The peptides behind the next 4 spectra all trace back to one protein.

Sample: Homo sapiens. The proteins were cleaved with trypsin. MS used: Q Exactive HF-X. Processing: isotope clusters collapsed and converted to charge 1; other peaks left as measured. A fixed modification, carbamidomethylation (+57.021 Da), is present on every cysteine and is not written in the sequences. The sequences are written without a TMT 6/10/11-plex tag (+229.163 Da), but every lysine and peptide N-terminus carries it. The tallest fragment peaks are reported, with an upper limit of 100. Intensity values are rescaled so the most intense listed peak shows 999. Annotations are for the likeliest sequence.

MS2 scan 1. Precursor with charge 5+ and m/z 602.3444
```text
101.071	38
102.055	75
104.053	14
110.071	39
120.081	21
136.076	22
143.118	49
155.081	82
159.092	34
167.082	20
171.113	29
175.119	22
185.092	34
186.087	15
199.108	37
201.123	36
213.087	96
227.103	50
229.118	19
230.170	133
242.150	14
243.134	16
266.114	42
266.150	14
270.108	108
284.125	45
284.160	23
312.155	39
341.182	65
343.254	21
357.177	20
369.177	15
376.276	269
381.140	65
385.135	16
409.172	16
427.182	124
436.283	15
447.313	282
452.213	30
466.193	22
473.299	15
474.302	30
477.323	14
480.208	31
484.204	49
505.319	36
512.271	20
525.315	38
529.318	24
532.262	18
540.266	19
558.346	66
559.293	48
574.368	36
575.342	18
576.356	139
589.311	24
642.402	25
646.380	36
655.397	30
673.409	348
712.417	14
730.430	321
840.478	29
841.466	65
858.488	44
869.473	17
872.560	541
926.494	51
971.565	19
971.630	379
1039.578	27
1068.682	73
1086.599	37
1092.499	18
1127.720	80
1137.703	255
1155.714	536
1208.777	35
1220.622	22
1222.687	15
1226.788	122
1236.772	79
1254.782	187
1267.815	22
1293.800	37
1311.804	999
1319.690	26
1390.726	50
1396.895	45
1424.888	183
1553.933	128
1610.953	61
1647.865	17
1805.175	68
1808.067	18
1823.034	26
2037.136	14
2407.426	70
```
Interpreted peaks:
376.276	y1
447.313	y2
576.356	y3
673.409	y4
730.430	y5
858.488	y6
971.565	y7
1086.599	y8
343.254	b1
872.560	b4
971.630	b5
1068.682	b6
1155.714	b7
1254.782	b8
1311.804	b9
1424.888	b10
1553.933	b11
1610.953	b12
1823.034	b14
2037.136	b16
558.346	y3-H2O
655.397	y4-H2O
712.417	y5-H2O
840.478	y6-H2O
841.466	y6-NH3
1137.703	b7-H2O
1236.772	b8-H2O
1293.800	b9-H2O
1127.720	a7
1226.788	a8
1396.895	a10
143.118	internal GL-CO
155.081	internal GP
167.082	internal PS-H2O
171.113	internal GL
185.092	internal PS
186.087	internal QG
199.108	internal PE-CO
201.123	internal DL-CO
213.087	internal PD
227.103	internal PE
229.118	internal DL
242.150	internal LQ
243.134	internal LE
266.114	internal EGP-H2O
266.150	internal VPS-H2O
270.108	internal GPD
284.125	internal EGP
284.160	internal VPS
312.155	internal DVP
341.182	internal PSVG
357.177	internal DLQ
369.177	internal GDVP
427.182	internal PDVD
540.266	internal PDVDL
101.071	imm(Q)
102.055	imm(E)
230.170	cleaved tag
Match: IKGDVPSVGLEGPDVDLQGPEAK
How sure: 0.99

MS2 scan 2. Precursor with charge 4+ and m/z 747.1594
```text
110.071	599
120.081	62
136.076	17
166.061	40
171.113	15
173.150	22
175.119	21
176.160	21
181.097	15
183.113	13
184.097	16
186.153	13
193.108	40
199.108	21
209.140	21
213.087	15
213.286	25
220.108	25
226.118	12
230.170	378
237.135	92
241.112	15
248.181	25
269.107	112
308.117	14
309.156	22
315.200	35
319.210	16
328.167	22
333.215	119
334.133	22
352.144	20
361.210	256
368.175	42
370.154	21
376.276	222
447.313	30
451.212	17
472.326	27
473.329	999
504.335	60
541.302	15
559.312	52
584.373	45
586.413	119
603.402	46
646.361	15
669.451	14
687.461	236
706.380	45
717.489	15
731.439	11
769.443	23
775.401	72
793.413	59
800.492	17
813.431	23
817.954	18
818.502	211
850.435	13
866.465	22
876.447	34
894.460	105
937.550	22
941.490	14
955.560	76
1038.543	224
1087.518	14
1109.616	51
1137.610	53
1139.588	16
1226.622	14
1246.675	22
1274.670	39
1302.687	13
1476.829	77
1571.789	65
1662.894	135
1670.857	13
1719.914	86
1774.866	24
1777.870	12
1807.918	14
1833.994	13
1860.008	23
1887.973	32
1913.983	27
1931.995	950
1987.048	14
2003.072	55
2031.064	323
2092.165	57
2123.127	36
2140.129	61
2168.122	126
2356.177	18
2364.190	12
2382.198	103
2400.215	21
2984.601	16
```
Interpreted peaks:
376.276	y1
473.329	y2
586.413	y3
687.461	y4
818.502	y5
955.560	y6
2092.165	y16
361.210	b1
559.312	b3
706.380	b4
793.413	b5
894.460	b6
1476.829	b10
1662.894	b12
1719.914	b13
1931.995	b15
2031.064	b16
2168.122	b17
2400.215	b19
669.451	y4-H2O
800.492	y5-H2O
937.550	y6-H2O
541.302	b3-H2O
775.401	b5-H2O
876.447	b6-H2O
1913.983	b15-H2O
2382.198	b19-H2O
333.215	a1
866.465	a6
2003.072	a16
2140.129	a17
171.113	internal PT-CO
181.097	internal PT-H2O
199.108	internal PT
209.140	internal VH-CO
213.087	internal PD
226.118	internal PGA
237.135	internal VH
241.112	internal HM-CO
269.107	internal HM
352.144	internal HMT-H2O
368.175	internal VHM
370.154	internal HMT
769.443	internal PGAKGE
110.071	imm(H)
120.081	imm(F)
230.170	cleaved tag
Match: MPTFSTPGAKGEGPDVHMTLPK
How sure: 0.99

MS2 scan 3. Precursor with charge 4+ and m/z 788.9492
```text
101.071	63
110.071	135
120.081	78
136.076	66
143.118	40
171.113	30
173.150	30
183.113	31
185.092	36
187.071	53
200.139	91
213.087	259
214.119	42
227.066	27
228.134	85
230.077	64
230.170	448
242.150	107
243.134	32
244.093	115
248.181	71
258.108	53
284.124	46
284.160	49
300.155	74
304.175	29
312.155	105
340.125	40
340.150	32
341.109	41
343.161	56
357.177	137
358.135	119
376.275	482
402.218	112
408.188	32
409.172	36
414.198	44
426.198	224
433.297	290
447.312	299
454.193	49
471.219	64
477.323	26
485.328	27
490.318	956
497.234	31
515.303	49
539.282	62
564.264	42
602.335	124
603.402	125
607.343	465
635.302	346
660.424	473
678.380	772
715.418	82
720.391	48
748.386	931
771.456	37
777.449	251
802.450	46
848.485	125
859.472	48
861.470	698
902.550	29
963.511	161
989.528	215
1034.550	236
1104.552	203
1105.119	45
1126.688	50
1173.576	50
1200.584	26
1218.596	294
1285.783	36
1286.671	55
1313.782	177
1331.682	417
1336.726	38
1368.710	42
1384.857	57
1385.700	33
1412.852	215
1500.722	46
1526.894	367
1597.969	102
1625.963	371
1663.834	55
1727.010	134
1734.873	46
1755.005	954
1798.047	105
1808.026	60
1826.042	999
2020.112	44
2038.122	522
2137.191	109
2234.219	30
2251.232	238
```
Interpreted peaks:
376.275	y1
433.297	y2
490.318	y3
603.402	y4
660.424	y5
902.550	y7
402.218	b2
515.303	b3
602.335	b4
715.418	b5
802.450	b6
859.472	b7
1313.782	b9
1412.852	b10
1526.894	b11
1625.963	b12
1755.005	b13
1826.042	b14
2038.122	b16
2137.191	b17
2251.232	b18
771.456	y6-H2O
1808.026	b14-H2O
2020.112	b16-H2O
2234.219	b18-NH3
1285.783	a9
1384.857	a10
1597.969	a12
1727.010	a13
1798.047	a14
143.118	internal GL-CO
171.113	internal GL
185.092	internal PD-CO
187.071	internal EG
200.139	internal NL-CO
213.087	internal PD
214.119	internal VN
228.134	internal NL
243.134	internal LE
284.124	internal APD
300.155	internal VEA
312.155	internal PDV
343.161	internal NVE
357.177	internal NLE
414.198	internal NVEA
426.198	internal PDVN
539.282	internal PDVNL
230.170	cleaved tag
Match: GDISISGPKVNVEAPDVNLEGLGGK
How sure: 0.99

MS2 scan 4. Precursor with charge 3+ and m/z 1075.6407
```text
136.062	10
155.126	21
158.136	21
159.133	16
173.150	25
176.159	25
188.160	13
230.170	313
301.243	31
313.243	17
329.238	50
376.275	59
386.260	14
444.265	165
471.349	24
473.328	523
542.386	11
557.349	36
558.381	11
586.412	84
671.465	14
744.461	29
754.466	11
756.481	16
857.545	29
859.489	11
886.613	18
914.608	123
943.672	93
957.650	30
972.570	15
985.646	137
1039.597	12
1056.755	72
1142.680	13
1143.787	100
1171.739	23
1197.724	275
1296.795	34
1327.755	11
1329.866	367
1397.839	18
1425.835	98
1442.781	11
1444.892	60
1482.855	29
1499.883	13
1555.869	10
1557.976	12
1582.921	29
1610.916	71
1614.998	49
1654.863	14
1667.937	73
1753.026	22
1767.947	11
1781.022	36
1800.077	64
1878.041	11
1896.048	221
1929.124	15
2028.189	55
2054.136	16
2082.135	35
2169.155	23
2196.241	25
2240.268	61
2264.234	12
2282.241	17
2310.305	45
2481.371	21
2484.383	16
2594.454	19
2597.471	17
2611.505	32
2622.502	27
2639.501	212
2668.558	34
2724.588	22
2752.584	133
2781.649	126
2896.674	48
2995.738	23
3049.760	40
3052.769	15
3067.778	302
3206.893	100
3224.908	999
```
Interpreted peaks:
376.275	y1
473.328	y2
586.412	y3
943.672	y4
1056.755	y5
1143.787	y6
1329.866	y7
1444.892	y8
1557.976	y9
1614.998	y10
1800.077	y12
1929.124	y13
2028.189	y14
2240.268	y16
2668.558	y18
2781.649	y19
2896.674	y20
329.238	b1
444.265	b2
557.349	b3
914.608	b4
985.646	b5
1197.724	b7
1296.795	b8
1425.835	b9
1482.855	b10
1610.916	b11
1667.937	b12
1781.022	b13
1896.048	b14
2082.135	b15
2169.155	b16
2282.241	b17
2639.501	b18
2752.584	b19
1878.041	b14-H2O
2264.234	b17-H2O
301.243	a1
886.613	a4
957.650	a5
1397.839	a9
1582.921	a11
1753.026	a13
2054.136	a15
2611.505	a18
2724.588	a19
3224.908	parent
471.349	internal IK
542.386	internal IKA
558.381	internal SLK
671.465	internal SLKI
744.461	internal WSLK
230.170	cleaved tag
Match: VDIKAPDVEGQGLDWSLKIPK
How sure: 0.99

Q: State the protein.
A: Neuroblast differentiation-associated protein AHNAK (AHNAK, Q09666).